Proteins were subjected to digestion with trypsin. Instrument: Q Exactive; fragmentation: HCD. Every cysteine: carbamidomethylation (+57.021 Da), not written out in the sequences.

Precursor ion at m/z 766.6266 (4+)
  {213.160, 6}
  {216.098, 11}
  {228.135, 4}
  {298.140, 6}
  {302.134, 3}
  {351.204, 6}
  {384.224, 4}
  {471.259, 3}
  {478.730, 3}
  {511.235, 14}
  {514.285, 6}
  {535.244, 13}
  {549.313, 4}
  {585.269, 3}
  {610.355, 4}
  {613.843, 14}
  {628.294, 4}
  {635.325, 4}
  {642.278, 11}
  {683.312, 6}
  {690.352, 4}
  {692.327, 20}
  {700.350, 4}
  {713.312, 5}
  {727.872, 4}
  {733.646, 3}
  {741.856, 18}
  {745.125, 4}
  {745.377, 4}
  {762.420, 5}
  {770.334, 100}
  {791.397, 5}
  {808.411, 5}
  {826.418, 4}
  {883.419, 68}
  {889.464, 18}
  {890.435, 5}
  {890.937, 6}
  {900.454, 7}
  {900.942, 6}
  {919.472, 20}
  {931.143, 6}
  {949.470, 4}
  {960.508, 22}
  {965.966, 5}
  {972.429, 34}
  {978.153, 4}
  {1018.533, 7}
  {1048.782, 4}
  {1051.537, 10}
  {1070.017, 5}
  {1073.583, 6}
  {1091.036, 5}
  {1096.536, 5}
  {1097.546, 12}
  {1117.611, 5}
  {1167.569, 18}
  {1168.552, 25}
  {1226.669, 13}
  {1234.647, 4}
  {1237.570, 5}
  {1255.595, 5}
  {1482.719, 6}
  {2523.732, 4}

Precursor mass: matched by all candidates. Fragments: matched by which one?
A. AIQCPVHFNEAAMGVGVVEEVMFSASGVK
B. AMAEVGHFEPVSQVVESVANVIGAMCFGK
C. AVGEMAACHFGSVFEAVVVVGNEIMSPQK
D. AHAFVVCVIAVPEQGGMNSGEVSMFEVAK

AMAEVGHFEPVSQVVESVANVIGAMCFGK, labeled B. Matched b and y ions per candidate: 2 for A, 18 for B, 1 for C and 1 for D.

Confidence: confident, 99%
Annotation:
mz,ion
351.204,y3
511.235,y4
642.278,y5
713.312,y6
770.334,y7
883.419,y8
1096.536,y10
1167.569,y11
972.429,b9
535.244,b10++
1168.552,b11
1255.595,b12
628.294,b12++
692.327,b13++
1482.719,b14
741.856,b14++
791.397,b15++
1091.036,b21++
1237.570,b12-H2O
683.312,b13-H2O++
890.435,b17-H2O++
213.160,VI internal
216.098,SQ internal
228.135,QV internal
384.224,VANV internal
610.355,PVSQVV internal
890.937,b17-H2O++ 13C